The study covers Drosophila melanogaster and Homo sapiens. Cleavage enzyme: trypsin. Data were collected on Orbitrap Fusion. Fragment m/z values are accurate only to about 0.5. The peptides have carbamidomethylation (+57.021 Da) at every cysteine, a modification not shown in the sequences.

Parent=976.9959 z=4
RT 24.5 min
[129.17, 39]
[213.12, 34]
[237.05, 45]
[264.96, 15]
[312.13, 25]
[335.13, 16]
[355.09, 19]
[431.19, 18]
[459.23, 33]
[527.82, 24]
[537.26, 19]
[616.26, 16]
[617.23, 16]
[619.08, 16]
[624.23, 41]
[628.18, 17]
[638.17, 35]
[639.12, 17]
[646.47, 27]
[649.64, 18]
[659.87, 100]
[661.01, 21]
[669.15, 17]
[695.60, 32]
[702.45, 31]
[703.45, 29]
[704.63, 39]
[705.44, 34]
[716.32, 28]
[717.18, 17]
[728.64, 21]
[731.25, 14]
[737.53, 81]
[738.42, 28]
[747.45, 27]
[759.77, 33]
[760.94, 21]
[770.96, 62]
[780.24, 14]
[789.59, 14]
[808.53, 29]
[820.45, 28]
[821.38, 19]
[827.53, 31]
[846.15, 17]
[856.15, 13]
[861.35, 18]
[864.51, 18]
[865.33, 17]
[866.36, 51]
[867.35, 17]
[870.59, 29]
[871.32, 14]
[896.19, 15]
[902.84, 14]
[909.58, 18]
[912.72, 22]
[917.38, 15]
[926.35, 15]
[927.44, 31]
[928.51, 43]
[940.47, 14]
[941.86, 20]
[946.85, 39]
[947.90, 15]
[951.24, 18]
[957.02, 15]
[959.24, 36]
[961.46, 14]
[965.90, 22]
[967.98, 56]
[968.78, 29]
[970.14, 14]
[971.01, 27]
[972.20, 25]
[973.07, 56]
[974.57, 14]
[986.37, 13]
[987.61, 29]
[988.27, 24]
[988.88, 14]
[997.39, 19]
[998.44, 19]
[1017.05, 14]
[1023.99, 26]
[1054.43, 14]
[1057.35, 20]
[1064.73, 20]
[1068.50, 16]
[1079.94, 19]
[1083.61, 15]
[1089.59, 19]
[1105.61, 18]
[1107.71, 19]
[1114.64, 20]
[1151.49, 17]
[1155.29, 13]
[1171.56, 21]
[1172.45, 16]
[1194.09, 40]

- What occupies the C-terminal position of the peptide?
  Lysine, written K.

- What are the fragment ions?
  335.13 y3
537.26 y5
638.17 y6
737.53 y7
866.36 y8
997.39 y9
1068.50 y10
965.90 y19^2+
1194.09 y23^2+
264.96 b2
312.13 b5^2+
1089.59 b9
624.23 b11^2+
659.87 b12^2+
716.32 b13^2+
759.77 b14^2+
988.27 b18^2+
704.63 b19^3+
770.96 b21^3+
827.53 b23^3+
946.85 b27^3+
129.17 y1-18
237.05 a2
808.53 b15^2+ or b22^3+
639.12 y6 iso1
738.42 y7 iso1
867.35 y8 iso1

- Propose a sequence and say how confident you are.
  TYKTERPVNSAAISPIMDHVVLGGGQDAMEVTTTSTK
Confidence: 0.99
Other candidates: -

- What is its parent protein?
  Eukaryotic translation initiation factor 3 subunit I (eIF3i, O02195, Drosophila melanogaster), residues 227 to 263.

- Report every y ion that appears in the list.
  y3, y5, y6, y7, y8, y9, y10, y19 and y23.

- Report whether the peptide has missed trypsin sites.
  Cleavage did not occur after K3; the total is 1.

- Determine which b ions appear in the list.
  b2, b5, b9, b11, b12, b13, b14, b18, b19, b21, b23 and b27.